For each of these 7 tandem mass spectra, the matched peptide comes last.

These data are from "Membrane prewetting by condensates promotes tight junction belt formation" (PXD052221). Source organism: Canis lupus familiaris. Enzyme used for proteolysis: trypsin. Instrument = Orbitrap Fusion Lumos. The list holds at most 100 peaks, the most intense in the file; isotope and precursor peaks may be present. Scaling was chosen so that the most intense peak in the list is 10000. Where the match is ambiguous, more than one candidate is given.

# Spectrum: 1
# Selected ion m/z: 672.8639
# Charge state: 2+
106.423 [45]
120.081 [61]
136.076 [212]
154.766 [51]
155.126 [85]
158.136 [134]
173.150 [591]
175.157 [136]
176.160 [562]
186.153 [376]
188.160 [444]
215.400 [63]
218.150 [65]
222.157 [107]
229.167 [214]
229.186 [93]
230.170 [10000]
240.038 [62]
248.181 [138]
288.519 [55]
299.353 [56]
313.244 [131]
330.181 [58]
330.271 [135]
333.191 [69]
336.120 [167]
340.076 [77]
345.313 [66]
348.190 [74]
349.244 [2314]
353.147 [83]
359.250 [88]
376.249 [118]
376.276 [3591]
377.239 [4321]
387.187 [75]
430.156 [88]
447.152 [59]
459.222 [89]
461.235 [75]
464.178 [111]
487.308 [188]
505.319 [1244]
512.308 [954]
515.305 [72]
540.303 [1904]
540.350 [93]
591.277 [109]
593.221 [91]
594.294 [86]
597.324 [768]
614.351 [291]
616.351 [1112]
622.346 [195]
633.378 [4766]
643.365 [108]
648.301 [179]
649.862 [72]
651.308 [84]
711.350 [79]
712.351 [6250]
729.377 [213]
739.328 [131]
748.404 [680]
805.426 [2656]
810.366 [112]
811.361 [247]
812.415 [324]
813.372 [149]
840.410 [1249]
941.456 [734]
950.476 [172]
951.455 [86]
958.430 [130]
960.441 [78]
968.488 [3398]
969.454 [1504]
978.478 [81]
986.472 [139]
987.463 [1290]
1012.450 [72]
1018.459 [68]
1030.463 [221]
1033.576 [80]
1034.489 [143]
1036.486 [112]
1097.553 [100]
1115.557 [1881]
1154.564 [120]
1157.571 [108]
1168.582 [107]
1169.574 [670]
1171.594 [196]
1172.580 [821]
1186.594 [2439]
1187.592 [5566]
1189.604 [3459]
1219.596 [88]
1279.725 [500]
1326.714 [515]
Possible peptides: {"[TMT6plex]-FYGDQEK[TMT6plex]": "99%"}
Mods: a TMT 6/10/11-plex tag on the N-terminus and a TMT 6/10/11-plex tag on K7; Chemical formula: C56[13C]8H95N11[15N]2O18; Calculated mass: 1343.7127 Da; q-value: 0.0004; Neutral mass: 1343.713 Da
Marked peaks:
imm. F: 120.081
imm. Y: 136.076
tag ion: 230.170
internal YGD: 336.120
a1: 349.244
y1-NH3: 359.250
y1: 376.276
b1: 377.239
internal GDQE: 430.156
internal YGDQ: 464.178
y2-H2O: 487.308
y2: 505.319
a2: 512.308
b2: 540.303
b3: 597.324
y3-NH3: 616.351
y3: 633.378
b4: 712.351
y4: 748.404
y5: 805.426
a5: 812.415
b5: 840.410
a6: 941.456
y6-H2O: 950.476
y6: 968.488
b6: 969.454

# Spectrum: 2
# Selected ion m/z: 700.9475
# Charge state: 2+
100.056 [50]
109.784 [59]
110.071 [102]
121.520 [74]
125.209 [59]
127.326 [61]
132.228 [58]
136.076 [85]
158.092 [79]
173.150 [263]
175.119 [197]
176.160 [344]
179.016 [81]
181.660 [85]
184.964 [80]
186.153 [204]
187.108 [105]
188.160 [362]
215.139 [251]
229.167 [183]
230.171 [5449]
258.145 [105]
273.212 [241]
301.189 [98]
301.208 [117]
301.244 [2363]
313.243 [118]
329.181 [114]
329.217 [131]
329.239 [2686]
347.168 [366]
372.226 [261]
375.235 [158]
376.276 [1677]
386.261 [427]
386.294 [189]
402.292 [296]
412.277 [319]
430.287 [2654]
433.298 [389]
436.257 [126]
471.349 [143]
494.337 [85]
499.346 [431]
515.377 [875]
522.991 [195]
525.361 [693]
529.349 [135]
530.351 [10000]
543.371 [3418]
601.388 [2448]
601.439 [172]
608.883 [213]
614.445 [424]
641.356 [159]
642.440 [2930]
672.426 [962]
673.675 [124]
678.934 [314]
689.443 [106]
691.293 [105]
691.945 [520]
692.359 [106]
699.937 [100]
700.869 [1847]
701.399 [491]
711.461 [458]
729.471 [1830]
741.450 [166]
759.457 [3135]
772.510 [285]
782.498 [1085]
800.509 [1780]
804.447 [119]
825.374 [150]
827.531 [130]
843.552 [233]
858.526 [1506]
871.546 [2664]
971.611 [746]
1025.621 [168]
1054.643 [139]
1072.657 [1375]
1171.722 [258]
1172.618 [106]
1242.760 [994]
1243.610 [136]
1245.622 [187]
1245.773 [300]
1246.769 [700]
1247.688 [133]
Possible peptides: {"[TMT6plex]-VTLVSAAPGK[TMT6plex]": "99%"}
Mods: a TMT 6/10/11-plex tag on the N-terminus and a TMT 6/10/11-plex tag on K10; Chemical formula: C58[13C]8H115N13[15N]2O17; Calculated mass: 1399.8804 Da; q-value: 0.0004; Neutral mass: 1399.880 Da
Marked peaks:
internal VS: 187.108
internal TL: 215.139
tag ion: 230.171
internal VSA: 258.145
a1: 301.244
internal VSAA: 329.181
b1: 329.239
y1: 376.276
a2: 402.292
b2-H2O: 412.277
b2: 430.287
y2: 433.298
a3: 515.377
b3-H2O: 525.361
y3: 530.351
b3: 543.371
y4: 601.388
a4: 614.445
b4: 642.440
y5: 672.426
p-H2O++: 691.945
b5-H2O: 711.461
b5: 729.471
y6-H2O: 741.450
y6: 759.457
a6: 772.510
b6-H2O: 782.498
b6: 800.509
a7: 843.552
y7: 858.526
b7: 871.546
y8: 971.611
b9: 1025.621
y9-H2O: 1054.643
y9: 1072.657

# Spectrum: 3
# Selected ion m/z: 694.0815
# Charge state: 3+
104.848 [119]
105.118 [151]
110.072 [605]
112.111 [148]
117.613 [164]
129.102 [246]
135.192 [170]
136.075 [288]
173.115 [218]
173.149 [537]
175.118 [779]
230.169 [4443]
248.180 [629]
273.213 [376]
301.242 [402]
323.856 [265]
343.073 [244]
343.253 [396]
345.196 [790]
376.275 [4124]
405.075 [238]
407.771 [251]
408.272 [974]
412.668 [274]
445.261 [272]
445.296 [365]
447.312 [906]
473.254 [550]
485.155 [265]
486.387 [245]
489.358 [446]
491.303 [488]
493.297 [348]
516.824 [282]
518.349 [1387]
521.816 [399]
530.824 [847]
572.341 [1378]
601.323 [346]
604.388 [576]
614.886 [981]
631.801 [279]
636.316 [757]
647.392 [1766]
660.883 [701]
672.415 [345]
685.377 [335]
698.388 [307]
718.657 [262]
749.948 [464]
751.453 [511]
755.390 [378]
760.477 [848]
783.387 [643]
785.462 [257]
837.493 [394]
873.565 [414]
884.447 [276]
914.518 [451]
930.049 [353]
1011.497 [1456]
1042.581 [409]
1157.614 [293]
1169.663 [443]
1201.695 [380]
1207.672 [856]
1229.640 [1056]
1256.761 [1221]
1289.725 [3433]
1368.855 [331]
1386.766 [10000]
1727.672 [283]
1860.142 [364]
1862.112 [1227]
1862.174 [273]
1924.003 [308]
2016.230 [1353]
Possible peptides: {"[TMT6plex]-LK[TMT6plex]DGSTM[Oxidation]LIEAAK[TMT6plex]": "99%"}
Mods: a TMT 6/10/11-plex tag on the N-terminus, a TMT 6/10/11-plex tag on K2, oxidation on M7 and a TMT 6/10/11-plex tag on K13; Chemical formula: C83[13C]12H165N18[15N]3O27S; Calculated mass: 2079.2218 Da; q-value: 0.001; Neutral mass: 2079.223 Da
Marked peaks:
tag ion: 230.169
b1: 343.253
y1: 376.275
b3++: 408.272
y2: 447.312
y3: 518.349
b6-H2O++: 521.816
b6++: 530.824
y4: 647.392
b8++: 660.883
y5: 760.477
y6: 873.565
y10-CH4SO: 1201.695
b7: 1207.672
b8-CH4SO: 1256.761

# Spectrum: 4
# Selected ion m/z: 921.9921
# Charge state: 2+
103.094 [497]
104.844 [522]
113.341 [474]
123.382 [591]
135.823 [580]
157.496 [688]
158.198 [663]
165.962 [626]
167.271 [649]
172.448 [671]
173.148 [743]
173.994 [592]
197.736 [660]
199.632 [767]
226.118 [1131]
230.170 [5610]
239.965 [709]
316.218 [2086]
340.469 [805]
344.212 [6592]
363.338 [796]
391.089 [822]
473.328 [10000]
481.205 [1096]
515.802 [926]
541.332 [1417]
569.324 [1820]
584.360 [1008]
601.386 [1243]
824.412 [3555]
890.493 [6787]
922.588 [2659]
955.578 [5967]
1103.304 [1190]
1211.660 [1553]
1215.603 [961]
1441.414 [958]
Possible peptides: {"[TMT6plex]-NPQM[Oxidation]GDPGSLQPK[TMT6plex]": "90%"}
Mods: a TMT 6/10/11-plex tag on the N-terminus, oxidation on M4 and a TMT 6/10/11-plex tag on K13; Chemical formula: C73[13C]8H133N19[15N]2O25S; Calculated mass: 1841.9711 Da; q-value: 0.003; Neutral mass: 1841.970 Da
Marked peaks:
internal PQ: 226.118
tag ion: 230.170
a1: 316.218
b1: 344.212
y2: 473.328
a3: 541.332
b3: 569.324
y3-NH3: 584.360
y3: 601.386
b6-CH4SO: 824.412
y7: 955.578

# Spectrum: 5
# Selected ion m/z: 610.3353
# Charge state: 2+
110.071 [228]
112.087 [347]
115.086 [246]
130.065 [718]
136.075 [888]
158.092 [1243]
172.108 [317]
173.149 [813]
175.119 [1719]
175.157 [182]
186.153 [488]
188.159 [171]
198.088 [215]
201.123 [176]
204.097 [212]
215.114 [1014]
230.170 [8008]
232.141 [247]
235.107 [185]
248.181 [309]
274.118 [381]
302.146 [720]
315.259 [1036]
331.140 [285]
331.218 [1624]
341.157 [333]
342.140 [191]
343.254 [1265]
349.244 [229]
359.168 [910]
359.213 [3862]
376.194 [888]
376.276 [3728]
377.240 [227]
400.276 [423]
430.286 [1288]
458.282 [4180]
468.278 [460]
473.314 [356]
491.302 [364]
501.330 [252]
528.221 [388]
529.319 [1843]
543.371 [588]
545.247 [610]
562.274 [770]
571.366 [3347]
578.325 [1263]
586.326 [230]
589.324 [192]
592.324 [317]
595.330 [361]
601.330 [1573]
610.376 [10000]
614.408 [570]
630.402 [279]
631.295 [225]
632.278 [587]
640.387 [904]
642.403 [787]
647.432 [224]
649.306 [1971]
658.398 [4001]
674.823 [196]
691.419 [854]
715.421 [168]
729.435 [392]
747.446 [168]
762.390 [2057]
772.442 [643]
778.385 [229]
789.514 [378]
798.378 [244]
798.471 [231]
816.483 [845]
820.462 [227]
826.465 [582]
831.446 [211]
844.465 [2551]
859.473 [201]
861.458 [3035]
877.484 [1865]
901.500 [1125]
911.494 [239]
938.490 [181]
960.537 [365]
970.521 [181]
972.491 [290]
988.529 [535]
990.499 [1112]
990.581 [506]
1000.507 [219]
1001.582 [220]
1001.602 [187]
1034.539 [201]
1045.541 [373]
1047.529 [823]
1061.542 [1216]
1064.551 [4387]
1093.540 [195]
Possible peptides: {"[TMT6plex]-EVISWGSGR": "99%"}
Mods: a TMT 6/10/11-plex tag on the N-terminus; Chemical formula: C51[13C]4H87N14[15N]O16; Calculated mass: 1218.6560 Da; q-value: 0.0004; Neutral mass: 1218.656 Da
Marked peaks:
imm. R-NH3: 112.087
y1-NH3: 158.092
y1: 175.119
internal IS: 201.123
y2-NH3: 215.114
tag ion: 230.170
y2: 232.141
internal SW: 274.118
y3-NH3: 302.146
internal SWG: 331.140
a1: 331.218
y4-NH3: 359.168
b1: 359.213
y4: 376.194
a2: 430.286
b2: 458.282
a3: 543.371
y5-NH3: 545.247
y5: 562.274
b3: 571.366
p-H2O++: 601.330
a4: 630.402
y6-H2O: 631.295
y6-NH3: 632.278
b4-H2O: 640.387
y6: 649.306
b4: 658.398
y7: 762.390
b5-H2O: 826.465
y8: 861.458
b6: 901.500
a7: 960.537
b7-H2O: 970.521
b7: 988.529

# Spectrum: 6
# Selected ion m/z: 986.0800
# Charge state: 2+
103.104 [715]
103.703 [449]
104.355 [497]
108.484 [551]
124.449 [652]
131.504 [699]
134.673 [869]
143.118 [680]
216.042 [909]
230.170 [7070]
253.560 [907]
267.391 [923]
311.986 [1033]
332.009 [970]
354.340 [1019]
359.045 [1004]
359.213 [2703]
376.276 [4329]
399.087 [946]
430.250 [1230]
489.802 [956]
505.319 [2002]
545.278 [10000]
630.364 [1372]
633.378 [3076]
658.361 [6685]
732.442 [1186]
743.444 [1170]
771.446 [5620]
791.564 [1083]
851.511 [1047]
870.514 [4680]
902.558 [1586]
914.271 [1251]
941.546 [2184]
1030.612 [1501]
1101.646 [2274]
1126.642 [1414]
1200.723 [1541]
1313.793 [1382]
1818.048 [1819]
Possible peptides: {"[TMT6plex]-EADLLVAQGLVQEK[TMT6plex]": "99%"}
Mods: a TMT 6/10/11-plex tag on the N-terminus and a TMT 6/10/11-plex tag on K14; Chemical formula: C82[13C]8H153N19[15N]2O27; Calculated mass: 1970.1454 Da; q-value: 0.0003; Neutral mass: 1970.145 Da
Marked peaks:
tag ion: 230.170
b1: 359.213
y1: 376.276
b2: 430.250
y2: 505.319
b3: 545.278
a4: 630.364
y3: 633.378
b4: 658.361
y4: 732.442
b5: 771.446
b6: 870.514
y6: 902.558
b7: 941.546
y7: 1030.612
y8: 1101.646
y9: 1200.723
y10: 1313.793

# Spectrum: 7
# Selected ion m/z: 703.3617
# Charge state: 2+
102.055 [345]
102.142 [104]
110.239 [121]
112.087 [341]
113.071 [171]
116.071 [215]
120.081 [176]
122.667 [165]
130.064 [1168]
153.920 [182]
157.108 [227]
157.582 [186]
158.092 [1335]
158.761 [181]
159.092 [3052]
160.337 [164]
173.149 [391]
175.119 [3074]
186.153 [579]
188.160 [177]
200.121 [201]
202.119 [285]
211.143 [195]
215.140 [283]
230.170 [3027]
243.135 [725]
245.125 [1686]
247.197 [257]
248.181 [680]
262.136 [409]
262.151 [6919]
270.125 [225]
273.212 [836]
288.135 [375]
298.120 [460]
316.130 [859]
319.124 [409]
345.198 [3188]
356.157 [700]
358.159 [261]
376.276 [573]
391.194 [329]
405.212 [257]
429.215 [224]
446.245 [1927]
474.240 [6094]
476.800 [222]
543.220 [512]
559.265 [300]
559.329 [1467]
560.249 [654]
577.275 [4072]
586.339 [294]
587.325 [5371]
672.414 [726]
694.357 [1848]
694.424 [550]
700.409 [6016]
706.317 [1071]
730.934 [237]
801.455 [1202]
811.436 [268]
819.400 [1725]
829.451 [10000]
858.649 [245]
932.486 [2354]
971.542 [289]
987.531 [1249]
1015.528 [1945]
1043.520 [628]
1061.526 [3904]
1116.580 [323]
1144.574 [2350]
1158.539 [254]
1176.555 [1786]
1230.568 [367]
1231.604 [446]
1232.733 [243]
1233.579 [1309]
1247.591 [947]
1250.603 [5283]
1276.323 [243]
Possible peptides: {"[TMT6plex]-DEILEWESR": "99%"}
Mods: a TMT 6/10/11-plex tag on the N-terminus; Chemical formula: C59[13C]4H97N14[15N]O21; Calculated mass: 1404.7088 Da; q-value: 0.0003; Neutral mass: 1404.709 Da
Marked peaks:
imm. E: 102.055
imm. R-NH3: 112.087
y1-H2O: 157.108
y1-NH3: 158.092
imm. W: 159.092
y1: 175.119
internal EI-CO: 215.140
tag ion: 230.170
internal EI: 243.135
y2-NH3: 245.125
y2: 262.151
internal EW-CO: 288.135
internal EW-H2O: 298.120
internal EW: 316.130
b1: 345.198
y3: 391.194
internal LEW: 429.215
a2: 446.245
b2: 474.240
y4-H2O: 559.265
a3: 559.329
y4-NH3: 560.249
y4: 577.275
b3: 587.325
a4: 672.414
p-H2O++: 694.357
b4: 700.409
y5: 706.317
a5: 801.455
b5-H2O: 811.436
y6: 819.400
b5: 829.451
y7: 932.486
a6: 987.531
b6: 1015.528
y8-H2O: 1043.520
y8: 1061.526
a7: 1116.580
b7: 1144.574
b8: 1231.604